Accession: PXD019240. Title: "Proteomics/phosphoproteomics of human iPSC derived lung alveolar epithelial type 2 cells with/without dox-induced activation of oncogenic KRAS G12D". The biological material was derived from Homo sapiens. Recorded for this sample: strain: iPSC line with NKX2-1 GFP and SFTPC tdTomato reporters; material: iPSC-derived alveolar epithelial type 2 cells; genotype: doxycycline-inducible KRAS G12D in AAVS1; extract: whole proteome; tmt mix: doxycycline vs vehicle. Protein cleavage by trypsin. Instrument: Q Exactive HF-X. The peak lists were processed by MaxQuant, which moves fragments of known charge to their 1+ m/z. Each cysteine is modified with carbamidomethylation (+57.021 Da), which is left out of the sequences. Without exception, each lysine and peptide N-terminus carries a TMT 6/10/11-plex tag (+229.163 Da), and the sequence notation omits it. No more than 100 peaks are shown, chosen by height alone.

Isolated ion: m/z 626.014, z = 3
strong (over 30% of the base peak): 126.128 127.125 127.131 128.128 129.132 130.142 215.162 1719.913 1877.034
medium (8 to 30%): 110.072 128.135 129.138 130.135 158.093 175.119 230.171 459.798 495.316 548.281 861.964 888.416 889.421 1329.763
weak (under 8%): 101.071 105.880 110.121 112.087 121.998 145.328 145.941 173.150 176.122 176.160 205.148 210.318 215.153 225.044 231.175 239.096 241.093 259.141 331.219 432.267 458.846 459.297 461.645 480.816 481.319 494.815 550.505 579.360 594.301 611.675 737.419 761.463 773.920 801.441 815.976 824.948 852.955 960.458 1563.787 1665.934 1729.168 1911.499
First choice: TTQKAPAGDGSQTR
Estimated probability: 0.90
Mods: only the fixed ones; Molecular formula: C72[13C]8H136N22[15N]2O27; Protein: HAUS augmin-like complex subunit 8 (HAUS8, Q9BT25); Location: 46-59; Taxon: Homo sapiens; Neutral mass: 1875.020 Da; Stretches of unproven order: Q3-K4, P6-D9, G10-T13
Peak identities: 101.07 -> imm(Q); 112.09 -> imm(R-NH3); 126.13 -> reporter ion; 127.13 -> reporter ion; 127.13 -> reporter ion; 128.13 -> reporter ion; 128.14 -> reporter ion; 129.13 -> reporter ion; 129.14 -> reporter ion; 130.14 -> reporter ion; 130.14 -> reporter ion; 158.09 -> y1-NH3; 175.12 -> y1; 176.12 -> y1 isotope; 230.17 -> intact tag; 231.18 -> intact tag isotope; 259.14 -> y2-NH3; 331.22 -> b1; 432.27 -> b2; 459.30 -> b4 2+; 494.82 -> b5 2+; 548.28 -> y5; 888.42 -> y9